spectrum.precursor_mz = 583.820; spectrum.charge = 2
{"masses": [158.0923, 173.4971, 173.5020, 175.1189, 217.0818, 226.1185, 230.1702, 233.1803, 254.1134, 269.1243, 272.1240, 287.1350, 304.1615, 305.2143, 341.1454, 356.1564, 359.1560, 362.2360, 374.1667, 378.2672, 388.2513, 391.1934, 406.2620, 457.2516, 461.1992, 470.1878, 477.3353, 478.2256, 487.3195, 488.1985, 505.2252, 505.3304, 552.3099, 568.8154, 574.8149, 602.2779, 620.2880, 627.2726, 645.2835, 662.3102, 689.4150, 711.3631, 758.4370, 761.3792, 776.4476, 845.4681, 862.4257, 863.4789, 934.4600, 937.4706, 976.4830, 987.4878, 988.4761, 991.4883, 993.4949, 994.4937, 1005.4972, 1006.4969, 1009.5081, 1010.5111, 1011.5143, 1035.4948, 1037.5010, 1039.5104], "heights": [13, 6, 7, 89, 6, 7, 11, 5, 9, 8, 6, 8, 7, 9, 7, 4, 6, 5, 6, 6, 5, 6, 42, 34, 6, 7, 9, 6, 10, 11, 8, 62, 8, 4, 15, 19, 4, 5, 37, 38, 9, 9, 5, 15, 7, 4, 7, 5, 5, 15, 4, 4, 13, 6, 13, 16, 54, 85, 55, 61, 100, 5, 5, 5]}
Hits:
#1 (tmtpro)-TVPSSSER 99%
Modifications: a TMTpro tag on the N-terminus | Molecular formula: C42[13C]7H84N12[15N]2O18 | Monoisotopic mass: 1165.6264 Da | Backbone bonds with an ion: 6 of 7 | Protein match: phosphatidylinositol-3,5-bisphosphate 3-phosphatase (Mtmr1, A0A8I5Y1D5) | Location: 667-674 | Observed mass: 1165.625 Da | Stretches of unproven order: P3-S4
Peak assignments: 175.1189 is y1; 505.3304 is b2; 406.2620 is b1; 662.3102 is y6; 645.2835 is y6-NH3; 761.3792 is y7; 574.8149 is parent-H2O++; 158.0923 is y1-NH3; 488.1985 is int. PSSSE; 487.3195 is b2-H2O; 689.4150 is b4; 477.3353 is a2; 254.1134 is int. PSS-H2O; 305.2143 is tag ion; 287.1350 is y2-NH3; 304.1615 is y2; 776.4476 is b5; 272.1240 is int. PSS; 478.2256 is y4; 391.1934 is y3; 461.1992 is y4-NH3; 374.1667 is y3-NH3; 378.2672 is a1; 359.1560 is int. PSSS; 758.4370 is b5-H2O; 863.4789 is b6; 845.4681 is b6-H2O

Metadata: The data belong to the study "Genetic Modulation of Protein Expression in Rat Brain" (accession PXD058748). This sample is of Rattus norvegicus origin. Experimental condition: material: whole brain. enzyme=trypsin. The spectra come from Orbitrap Fusion, and fragmentation was by HCD.